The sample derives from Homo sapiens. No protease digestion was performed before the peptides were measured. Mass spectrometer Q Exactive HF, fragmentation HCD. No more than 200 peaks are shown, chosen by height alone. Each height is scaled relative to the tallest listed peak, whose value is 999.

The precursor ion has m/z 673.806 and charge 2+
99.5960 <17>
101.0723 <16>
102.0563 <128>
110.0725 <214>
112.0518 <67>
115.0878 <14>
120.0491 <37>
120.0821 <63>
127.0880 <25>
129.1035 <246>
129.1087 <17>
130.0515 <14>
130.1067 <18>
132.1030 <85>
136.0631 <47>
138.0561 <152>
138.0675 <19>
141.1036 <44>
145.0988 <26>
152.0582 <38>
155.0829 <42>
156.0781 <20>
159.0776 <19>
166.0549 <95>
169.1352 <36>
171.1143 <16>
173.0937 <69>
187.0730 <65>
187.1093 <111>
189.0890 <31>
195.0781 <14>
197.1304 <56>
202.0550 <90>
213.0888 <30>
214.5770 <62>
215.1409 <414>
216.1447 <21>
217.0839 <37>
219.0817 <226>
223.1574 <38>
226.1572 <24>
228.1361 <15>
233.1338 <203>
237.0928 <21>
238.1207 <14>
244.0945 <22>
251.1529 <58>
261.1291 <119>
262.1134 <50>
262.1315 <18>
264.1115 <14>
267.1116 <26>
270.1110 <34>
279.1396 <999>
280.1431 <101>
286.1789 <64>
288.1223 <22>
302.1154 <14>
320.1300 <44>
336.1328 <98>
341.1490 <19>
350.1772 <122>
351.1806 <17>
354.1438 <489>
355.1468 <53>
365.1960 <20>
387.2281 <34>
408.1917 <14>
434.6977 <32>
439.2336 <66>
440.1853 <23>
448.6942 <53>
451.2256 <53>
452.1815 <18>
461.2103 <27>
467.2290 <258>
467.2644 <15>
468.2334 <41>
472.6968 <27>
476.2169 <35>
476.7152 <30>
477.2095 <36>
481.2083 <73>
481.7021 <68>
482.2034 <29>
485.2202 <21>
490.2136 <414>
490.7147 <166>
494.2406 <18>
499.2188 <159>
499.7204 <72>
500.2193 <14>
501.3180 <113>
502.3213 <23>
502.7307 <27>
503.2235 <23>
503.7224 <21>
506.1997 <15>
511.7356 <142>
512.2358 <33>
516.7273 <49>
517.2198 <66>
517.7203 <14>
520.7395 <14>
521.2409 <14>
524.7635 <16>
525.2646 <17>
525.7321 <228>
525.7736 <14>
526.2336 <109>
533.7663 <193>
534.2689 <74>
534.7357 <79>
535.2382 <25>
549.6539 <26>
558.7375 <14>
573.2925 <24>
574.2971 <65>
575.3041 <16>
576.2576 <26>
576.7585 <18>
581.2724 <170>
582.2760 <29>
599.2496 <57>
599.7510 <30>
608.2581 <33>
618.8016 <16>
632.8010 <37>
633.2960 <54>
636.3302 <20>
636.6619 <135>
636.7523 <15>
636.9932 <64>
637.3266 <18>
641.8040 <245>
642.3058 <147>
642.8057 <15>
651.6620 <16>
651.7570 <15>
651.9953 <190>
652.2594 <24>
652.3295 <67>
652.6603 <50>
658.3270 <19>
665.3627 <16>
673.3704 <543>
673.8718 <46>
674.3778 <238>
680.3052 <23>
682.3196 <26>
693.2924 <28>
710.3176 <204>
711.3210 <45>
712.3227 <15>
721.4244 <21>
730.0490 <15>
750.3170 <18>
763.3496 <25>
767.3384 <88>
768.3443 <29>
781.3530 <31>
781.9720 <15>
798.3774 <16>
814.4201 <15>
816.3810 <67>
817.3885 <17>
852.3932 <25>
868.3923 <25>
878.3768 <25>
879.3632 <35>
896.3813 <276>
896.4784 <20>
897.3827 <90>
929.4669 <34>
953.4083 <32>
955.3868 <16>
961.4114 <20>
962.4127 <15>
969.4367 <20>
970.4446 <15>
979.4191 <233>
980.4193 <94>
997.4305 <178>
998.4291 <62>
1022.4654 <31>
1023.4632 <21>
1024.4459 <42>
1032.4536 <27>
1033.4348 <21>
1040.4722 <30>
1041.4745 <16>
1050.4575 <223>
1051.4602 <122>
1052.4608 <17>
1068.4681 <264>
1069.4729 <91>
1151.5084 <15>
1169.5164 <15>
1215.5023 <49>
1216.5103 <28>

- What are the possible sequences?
  SEHINEGETAM(ox)L (confidence 99%)

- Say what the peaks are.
  102.06 [immonium E] | 110.07 [immonium H] | 132.10 [y1] | 145.10 [internal TA-CO] | 155.08 [internal TA-H2O] | 159.08 [internal EG-CO] | 173.09 [internal TA] | 187.07 [internal EG] | 189.09 [a2] | 215.14 [y2-CH4SO] | 216.14 [y2-CH4SO M+1] | 217.08 [b2] | 219.08 [internal AM(ox)] | 223.16 [internal HI-CO] | 228.14 [internal IN] | 244.09 [internal NE] | 251.15 [internal HI] | 261.13 [y2-H2O] | 262.13 [y2-H2O M+1] | 267.11 [internal EH] | 270.11 [internal GET-H2O] | 279.14 [y2] | 280.14 [y2 M+1] | 286.18 [y3-CH4SO] | 288.12 [internal GET] | 302.12 [internal TAM(ox)-H2O] | 320.13 [internal TAM(ox)] | 336.13 [b3-H2O] | 350.18 [y3] | 351.18 [y3 M+1] | 354.14 [b3] | 355.15 [b3 M+1] | 365.20 [internal HIN] | 387.23 [y4-CH4SO] | 439.23 [a4] | 440.19 [b8-NH3^2+] | 448.69 [b8^2+] | 451.23 [y4] | 467.23 [b4] | 468.23 [b4 M+1] | 490.21 [b9-H2O^2+] | 490.71 [b9-H2O^2+ M+1] | 494.24 [internal EHIN] | 499.22 [b9^2+] | 499.72 [b9^2+ M+1] | 500.22 [b9^2+ M+2] | 525.73 [b10-H2O^2+] | 526.23 [b10-H2O^2+ M+1] | 534.74 [b10^2+] | 535.24 [b10^2+ M+1] | 573.29 [y6-CH4SO] | 581.27 [b5] | 582.28 [b5 M+1] | 599.25 [b11-H2O^2+] | 599.75 [b11-H2O^2+ M+1] | 608.26 [b11^2+] | 641.80 [parent-CH4SO^2+] | 642.31 [parent-CH4SO^2+ M+1] | 642.81 [parent-CH4SO^2+ M+2] | 682.32 [a6] | 693.29 [b6-NH3] | 710.32 [b6] | 711.32 [b6 M+1] | 712.32 [b6 M+2] | 750.32 [b7-NH3] | 767.34 [b7] | 768.34 [b7 M+1] | 816.38 [y8-CH4SO] | 817.39 [y8-CH4SO M+1] | 868.39 [a8] | 878.38 [b8-H2O] | 879.36 [b8-NH3] | 896.38 [b8] | 897.38 [b8 M+1] | 929.47 [y9-CH4SO] | 969.44 [a9] | 970.44 [a9 M+1] | 979.42 [b9-H2O] | 980.42 [b9-H2O M+1] | 997.43 [b9] | 998.43 [b9 M+1] | 1040.47 [a10] | 1041.47 [a10 M+1] | 1050.46 [b10-H2O] | 1051.46 [b10-H2O M+1] | 1052.46 [b10-H2O M+2] | 1068.47 [b10] | 1069.47 [b10 M+1] | 1151.51 [b11-CH4SO] | 1215.50 [b11] | 1216.51 [b11 M+1]

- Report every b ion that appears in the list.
  b2, b3, b4, b5, b6, b7, b8, b9, b10 and b11.

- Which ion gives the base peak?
  m/z 279.1396 is y2: the last 2 residues (ML), charge 1+.